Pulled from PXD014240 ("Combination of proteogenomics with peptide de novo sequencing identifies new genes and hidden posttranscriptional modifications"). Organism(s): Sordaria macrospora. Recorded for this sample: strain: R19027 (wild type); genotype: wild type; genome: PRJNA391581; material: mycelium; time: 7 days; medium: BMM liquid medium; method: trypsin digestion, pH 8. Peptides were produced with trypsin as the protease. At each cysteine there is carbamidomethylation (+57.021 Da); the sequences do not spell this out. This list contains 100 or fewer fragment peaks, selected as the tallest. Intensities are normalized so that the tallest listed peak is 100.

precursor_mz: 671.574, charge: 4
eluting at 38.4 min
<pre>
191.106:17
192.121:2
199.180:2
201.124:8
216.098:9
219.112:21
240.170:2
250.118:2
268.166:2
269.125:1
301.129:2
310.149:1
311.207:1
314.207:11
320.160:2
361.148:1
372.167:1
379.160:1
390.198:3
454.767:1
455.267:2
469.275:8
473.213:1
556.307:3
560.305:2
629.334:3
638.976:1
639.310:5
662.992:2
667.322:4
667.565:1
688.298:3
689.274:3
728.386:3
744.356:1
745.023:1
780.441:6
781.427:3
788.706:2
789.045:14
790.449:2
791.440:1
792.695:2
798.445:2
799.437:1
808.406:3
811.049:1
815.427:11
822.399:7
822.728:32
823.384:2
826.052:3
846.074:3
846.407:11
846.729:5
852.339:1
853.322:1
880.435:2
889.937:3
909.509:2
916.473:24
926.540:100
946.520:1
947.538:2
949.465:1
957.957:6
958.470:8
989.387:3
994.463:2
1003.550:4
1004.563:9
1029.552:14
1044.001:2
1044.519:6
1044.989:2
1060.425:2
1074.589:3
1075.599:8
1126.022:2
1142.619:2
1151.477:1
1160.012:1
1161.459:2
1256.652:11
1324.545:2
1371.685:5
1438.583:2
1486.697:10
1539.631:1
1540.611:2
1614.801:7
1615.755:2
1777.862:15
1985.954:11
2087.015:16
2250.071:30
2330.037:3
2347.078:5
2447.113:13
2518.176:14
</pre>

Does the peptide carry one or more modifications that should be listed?
No reportable modification.

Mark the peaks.
390.198 y4; 560.305 y6; 926.540 y9; 1256.652 y12; 1371.685 y13; 1486.697 y14; 1614.801 y15; 1777.862 y16; 957.957 y17²⁺; 638.976 y17³⁺; 1985.954 y18; 2087.015 y19; 1044.001 y19²⁺; 2250.071 y20; 788.706 y21³⁺; 822.399 y22³⁺; 846.074 y23³⁺; 219.112 b2; 320.160 b3; 846.407 b23³⁺; 909.509 y9-NH3; 454.767 y9-H2O²⁺; 455.267 y9-NH3²⁺; 880.435 y16-H2O²⁺; 949.465 y17-NH3²⁺; 2347.078 y21-NH3; 2447.113 y22-H2O; 2518.176 y23-H2O; 667.322 precursor-NH3⁴⁺; 216.098 int TN; 301.129 int HY; 310.149 int TAH; 361.148 int TNY-H2O; 372.167 int AHY; 379.160 int TNY; 473.213 int YTAH

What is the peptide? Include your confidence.
#1 FATNYTAHYKDDTNDPLRGLGGEK (prob. 99%)

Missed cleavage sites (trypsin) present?
2 missed, following K10 and R18.